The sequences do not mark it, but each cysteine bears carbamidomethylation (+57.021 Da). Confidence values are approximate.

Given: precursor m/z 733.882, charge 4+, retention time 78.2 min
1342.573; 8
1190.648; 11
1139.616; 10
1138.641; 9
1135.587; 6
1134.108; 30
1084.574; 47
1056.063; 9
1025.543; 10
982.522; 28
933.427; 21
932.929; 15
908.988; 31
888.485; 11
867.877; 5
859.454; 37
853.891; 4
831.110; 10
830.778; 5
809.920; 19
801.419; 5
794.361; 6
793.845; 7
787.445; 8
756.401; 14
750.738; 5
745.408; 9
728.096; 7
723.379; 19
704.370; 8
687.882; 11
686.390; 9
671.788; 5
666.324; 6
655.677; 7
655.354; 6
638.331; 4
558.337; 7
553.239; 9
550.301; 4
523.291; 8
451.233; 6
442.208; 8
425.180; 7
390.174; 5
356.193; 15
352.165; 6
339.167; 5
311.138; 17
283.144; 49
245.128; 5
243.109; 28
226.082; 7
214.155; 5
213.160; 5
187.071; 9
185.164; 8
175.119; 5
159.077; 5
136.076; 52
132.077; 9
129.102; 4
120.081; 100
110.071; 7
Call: YFNQIVGFFVVEDHVLHTTQGLVNR, 99%
Modified residues: none; Elemental formula: C136H202N36O37; Explained intensity: 77%; Backbone bonds with an ion: 19 of 24; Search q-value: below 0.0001; Neutral mass: 2931.499 Da; Residues whose order the peaks leave open: Y1-F2, H14-V15, G21-N24
What each peak is:
ion	m/z
Imm-F	120.081
Imm-Y	136.076
a2	283.144
y19++	1084.574
y15++	859.454
y16++	908.988
y20++	1134.108
int(NQ)	243.109
y17++	982.522
y14++	809.920
y19+++	723.379
b2	311.138
int(NQI)	356.193
y20+++	756.401
y12++	687.882
y21++	1190.648
y8	888.485
y9	1025.543
b4	553.239
y13++	745.408
y18++	1056.063
y10	1138.641
y6	686.390
int(IV-CO)	185.164
y18+++	704.370
y7	787.445
y5	558.337
Imm-H	110.071
b3	425.180
b5	666.324
int(GFF)	352.165
int(VGFF)	451.233
y17+++	655.354
y1	175.119
y14-NH3++	801.419
int(IV)	213.160
a5	638.331

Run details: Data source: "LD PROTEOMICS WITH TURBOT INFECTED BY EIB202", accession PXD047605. Sample: Scophthalmus maximus. Conditions of this sample: material: liver lipid droplets; time: 48 hours post-injection; treatment: PBS injection (control). Proteolytic enzyme: trypsin. Instrument used: Q Exactive HF. Fragmentation used: HCD.